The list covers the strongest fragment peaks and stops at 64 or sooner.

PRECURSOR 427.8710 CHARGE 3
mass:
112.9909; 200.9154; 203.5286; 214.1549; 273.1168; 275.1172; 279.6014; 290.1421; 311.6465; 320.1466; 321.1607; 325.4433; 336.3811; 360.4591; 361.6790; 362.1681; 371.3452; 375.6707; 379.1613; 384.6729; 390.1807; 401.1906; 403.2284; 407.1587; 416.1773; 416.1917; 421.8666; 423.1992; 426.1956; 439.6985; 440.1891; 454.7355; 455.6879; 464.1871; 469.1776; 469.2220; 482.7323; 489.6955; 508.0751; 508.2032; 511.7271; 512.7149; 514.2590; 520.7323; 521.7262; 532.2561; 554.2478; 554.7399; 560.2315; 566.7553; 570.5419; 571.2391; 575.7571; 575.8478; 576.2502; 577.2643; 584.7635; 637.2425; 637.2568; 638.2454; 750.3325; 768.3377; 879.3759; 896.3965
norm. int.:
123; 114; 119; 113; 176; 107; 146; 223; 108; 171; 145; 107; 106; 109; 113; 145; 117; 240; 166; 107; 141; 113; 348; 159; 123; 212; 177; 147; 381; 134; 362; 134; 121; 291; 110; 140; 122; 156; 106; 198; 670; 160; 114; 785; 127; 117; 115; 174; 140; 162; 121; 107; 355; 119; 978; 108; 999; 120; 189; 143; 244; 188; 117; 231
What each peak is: y9(2+) 584.7635 | y9-NH3(2+) 576.2502 | b7(2+) 440.1891 | y9-H2O(2+) 575.7571 | y3 403.2284 | b6 750.3325 | b6(2+) 375.6707 | y2 290.1421 | precursor-H2O(3+) 421.8666 | y2-NH3 273.1168 | b4 532.2561 | b7 879.3759 | b9(2+) 554.2478 | y4-H2O 514.2590
Peptide call: LRDM[Oxidation]MSEIDR
Assignment confidence: 0.75
Alternatives: LRDMM[Oxidation]SEIDR - 0.15
The doubt is over which residue is modified.
From protein: Calmodulin-like protein 3 (CALML3, P27482)
Neutral mass: 1280.591 Da

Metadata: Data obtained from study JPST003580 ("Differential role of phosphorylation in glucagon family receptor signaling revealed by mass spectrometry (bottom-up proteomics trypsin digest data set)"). Sample organism: Homo sapiens. The sample: strain: FreeStyle 293-F; material: cells; treatment: vehicle (DMSO); time: 10 min. Protein cleavage by trypsin.